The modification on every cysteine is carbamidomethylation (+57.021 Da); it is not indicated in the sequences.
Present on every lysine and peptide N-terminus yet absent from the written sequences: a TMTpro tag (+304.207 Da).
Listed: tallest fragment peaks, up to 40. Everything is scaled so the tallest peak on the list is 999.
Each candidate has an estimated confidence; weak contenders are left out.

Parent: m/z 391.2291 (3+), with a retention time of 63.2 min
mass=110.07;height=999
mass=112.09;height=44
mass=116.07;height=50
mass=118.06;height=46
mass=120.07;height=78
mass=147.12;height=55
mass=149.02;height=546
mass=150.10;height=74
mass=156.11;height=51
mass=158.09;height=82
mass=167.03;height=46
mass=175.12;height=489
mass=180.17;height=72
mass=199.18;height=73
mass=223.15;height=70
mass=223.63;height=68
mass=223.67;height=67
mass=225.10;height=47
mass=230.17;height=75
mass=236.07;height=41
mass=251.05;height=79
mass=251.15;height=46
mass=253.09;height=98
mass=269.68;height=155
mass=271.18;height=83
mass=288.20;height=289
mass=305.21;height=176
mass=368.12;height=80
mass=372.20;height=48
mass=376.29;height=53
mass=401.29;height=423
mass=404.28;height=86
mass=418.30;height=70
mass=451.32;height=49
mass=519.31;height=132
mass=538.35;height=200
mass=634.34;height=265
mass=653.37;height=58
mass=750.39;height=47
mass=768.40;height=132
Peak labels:
y1 +R 175.12
y2 +I 288.20
y3 +I 401.29
y4 +H 538.35
y4^2 269.68
y5 +D 653.37
y6 +D 768.40
b1 +V 404.28
b2 +D 519.31
b3 +D 634.34
y1-NH3 158.09
y2-NH3 271.18
y6-H2O 750.39
a1 376.29
HI-CO internal 223.15
DH-CO internal 225.10
HI internal 251.15
DH internal 253.09
DDH internal 368.12
imm H 110.07
imm R-NH3 112.09
tag ion 305.21
Top candidate: VDDHIIR [0.80]; else VDDHLIR [0.15]
These differ only by I and L, which have the same mass.
Observed mass: 1170.665 Da

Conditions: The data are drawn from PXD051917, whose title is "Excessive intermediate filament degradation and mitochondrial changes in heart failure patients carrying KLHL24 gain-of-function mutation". The sample derives from Homo sapiens. Protease used: trypsin. Fragmentation was carried out by HCD, with Orbitrap Exploris 480 as the instrument.